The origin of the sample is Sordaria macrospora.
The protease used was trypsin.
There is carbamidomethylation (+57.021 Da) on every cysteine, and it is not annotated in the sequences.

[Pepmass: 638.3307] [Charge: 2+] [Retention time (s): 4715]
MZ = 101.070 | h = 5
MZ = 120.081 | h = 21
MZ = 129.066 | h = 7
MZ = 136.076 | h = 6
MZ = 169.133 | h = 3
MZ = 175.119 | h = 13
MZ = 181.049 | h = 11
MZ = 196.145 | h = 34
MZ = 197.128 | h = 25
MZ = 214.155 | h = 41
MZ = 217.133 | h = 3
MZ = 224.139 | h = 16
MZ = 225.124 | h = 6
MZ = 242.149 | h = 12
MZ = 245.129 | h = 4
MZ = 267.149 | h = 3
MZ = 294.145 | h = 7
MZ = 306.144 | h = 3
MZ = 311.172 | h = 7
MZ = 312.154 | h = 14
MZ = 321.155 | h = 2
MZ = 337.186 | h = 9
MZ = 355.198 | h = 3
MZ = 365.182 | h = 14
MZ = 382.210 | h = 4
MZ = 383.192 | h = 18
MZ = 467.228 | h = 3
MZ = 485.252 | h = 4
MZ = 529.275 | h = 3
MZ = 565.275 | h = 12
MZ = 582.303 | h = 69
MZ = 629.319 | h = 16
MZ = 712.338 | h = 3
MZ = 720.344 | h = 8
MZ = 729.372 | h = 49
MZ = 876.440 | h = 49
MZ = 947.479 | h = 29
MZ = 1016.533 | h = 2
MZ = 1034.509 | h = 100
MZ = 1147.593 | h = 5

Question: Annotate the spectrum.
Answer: 101.070 = a1; 120.081 = imm(F); 136.076 = imm(Y); 175.119 = y1; 214.155 = a2; 217.133 = int FP-CO; 224.139 = b2-H2O; 225.124 = b2-NH3; 242.149 = b2; 245.129 = int FP; 306.144 = int SAF; 311.172 = b3-H2O; 312.154 = b3-NH3; 321.155 = y2-NH3; 382.210 = b4-H2O; 383.192 = b4-NH3; 485.252 = y3; 529.275 = b5-H2O; 565.275 = y4-NH3; 582.303 = y4; 629.319 = p-H2O^2+; 712.338 = y5-NH3; 729.372 = y5; 876.440 = y6; 947.479 = y7; 1034.509 = y8; 1147.593 = y9

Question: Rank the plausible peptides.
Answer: QLSAFFPFYR
Estimated confidence: near certain
Close rivals: none in contention

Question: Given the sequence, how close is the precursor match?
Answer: Theory gives m/z 638.3297; the error is then +1.6 ppm.

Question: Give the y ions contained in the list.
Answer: y1, y3, y4, y5, y6, y7, y8 and y9.

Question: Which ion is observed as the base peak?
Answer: The signal at m/z 1034.509 corresponds to y8, namely the last 8 residues (SAFFPFYR), charge 1+.

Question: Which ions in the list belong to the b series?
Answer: b2.